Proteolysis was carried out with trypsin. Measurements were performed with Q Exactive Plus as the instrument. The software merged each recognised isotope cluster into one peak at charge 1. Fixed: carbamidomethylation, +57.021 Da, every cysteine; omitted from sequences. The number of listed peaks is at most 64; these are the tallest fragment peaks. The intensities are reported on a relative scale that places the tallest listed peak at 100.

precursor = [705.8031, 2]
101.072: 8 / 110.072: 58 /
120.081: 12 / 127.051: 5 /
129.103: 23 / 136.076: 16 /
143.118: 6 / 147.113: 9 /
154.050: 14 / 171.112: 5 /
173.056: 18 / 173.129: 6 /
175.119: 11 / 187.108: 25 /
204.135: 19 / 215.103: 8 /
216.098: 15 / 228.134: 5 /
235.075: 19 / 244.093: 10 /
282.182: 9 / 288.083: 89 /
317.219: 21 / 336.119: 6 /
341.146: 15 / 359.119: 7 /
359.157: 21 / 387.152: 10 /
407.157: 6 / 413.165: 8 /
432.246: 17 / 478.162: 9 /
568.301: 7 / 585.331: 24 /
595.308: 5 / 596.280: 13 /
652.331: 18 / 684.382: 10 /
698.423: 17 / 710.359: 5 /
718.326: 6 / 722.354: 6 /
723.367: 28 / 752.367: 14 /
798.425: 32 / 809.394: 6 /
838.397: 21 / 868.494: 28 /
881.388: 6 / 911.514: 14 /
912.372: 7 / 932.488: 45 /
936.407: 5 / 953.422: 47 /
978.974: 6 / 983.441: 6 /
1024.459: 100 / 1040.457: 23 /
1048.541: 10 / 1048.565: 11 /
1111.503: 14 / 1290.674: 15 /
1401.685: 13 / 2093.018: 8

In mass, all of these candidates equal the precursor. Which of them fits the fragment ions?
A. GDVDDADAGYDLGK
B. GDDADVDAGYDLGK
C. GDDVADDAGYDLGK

Which one? C, GDDVADDAGYDLGK. How many b and y ions does each candidate match? 11 for A, 11 for B and 13 for C.

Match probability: 0.99
Fragment annotation:
mz,ion
1024.459,y_10
288.083,b_3
953.422,y_9
723.367,y_7
187.108,y_2-NH3
129.103,y_1-H2O
838.397,y_8
317.219,y_3
359.157,a_4
204.135,y_2
173.056,b_2
652.331,y_6
432.246,y_4
136.076,immonium Y
387.152,b_4
244.093,int DAG
147.113,y_1
215.103,int DV
359.119,int DDAG
336.119,int GYD
143.118,int VA-CO
407.157,int DAGY
171.112,int VA
595.308,y_5